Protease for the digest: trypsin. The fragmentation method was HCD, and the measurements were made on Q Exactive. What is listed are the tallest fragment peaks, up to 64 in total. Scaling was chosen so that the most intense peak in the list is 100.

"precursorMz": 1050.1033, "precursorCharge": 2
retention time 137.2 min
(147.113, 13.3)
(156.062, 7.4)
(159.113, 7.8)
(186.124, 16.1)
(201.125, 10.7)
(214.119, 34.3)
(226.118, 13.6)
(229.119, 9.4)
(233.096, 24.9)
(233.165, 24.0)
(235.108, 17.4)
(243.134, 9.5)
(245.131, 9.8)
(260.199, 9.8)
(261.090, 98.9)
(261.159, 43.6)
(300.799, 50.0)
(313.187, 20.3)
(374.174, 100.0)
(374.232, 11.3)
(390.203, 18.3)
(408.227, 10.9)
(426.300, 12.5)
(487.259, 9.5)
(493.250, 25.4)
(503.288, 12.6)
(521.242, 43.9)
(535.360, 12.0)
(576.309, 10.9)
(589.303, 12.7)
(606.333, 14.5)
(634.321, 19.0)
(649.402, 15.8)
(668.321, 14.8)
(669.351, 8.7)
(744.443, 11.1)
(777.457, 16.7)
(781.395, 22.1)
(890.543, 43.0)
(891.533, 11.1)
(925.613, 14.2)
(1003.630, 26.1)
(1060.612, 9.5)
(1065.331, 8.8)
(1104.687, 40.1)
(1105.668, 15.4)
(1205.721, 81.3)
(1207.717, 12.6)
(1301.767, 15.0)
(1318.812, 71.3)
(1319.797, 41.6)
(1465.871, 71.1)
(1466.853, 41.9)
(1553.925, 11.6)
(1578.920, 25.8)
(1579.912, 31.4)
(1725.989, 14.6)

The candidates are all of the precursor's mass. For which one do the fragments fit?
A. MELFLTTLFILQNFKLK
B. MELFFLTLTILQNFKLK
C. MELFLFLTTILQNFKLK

Choice C, MELFLFLTTILQNFKLK. Ion types: b and y; matched: 12 for A, 14 for B and 16 for C.

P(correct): 99%
Ions assigned:
147.113 → y1
260.199 → y2
535.360 → y4
649.402 → y5
777.457 → y6
890.543 → y7
1003.630 → y8
1104.687 → y9
1205.721 → y10
1318.812 → y11
1465.871 → y12
261.090 → b2
374.174 → b3
521.242 → b4
634.321 → b5
781.395 → b6
1301.767 → y11-NH3
233.096 → a2
493.250 → a4
606.333 → a5
233.165 → int LF-CO
243.134 → int EL
261.159 → int LF
390.203 → int ELF
408.227 → int FLF
503.288 → int ELFL